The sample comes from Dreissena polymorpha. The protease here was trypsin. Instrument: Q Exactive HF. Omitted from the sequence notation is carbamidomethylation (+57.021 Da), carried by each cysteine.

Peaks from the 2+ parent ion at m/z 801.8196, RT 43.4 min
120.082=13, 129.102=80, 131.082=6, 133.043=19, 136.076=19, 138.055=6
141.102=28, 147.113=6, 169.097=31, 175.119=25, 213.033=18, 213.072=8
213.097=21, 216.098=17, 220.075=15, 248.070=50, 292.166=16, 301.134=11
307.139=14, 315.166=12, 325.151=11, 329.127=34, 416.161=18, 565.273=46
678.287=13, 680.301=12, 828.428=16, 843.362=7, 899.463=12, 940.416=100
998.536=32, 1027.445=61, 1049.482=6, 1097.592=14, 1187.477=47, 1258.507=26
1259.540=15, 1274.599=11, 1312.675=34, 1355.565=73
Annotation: y1 = 175.119 | y4 = 565.273 | y5 = 680.301 | y6 = 843.362 | y7 = 940.416 | y8 = 1027.445 | y9 = 1187.477 | y10 = 1258.507 | y11 = 1355.565 | y11^2+ = 678.287 | b2 = 248.070 | b4 = 416.161 | a2 = 220.075 | int. PA-CO = 141.102 | int. PA = 169.097 | int. CPA = 329.127 | imm F = 120.082 | imm C(cam) = 133.043 | imm Y = 136.076
Best candidate: SCPACSPYDFNER
Confidence: almost certain
Not ruled out: nothing close
Modifications: only the fixed ones | Error: +0.5 ppm | Intensity explained: 63% | Bond coverage: 9 of 12 | Observed mass: 1601.625 Da | Residues whose order the peaks leave open: S1-C2, F10-E12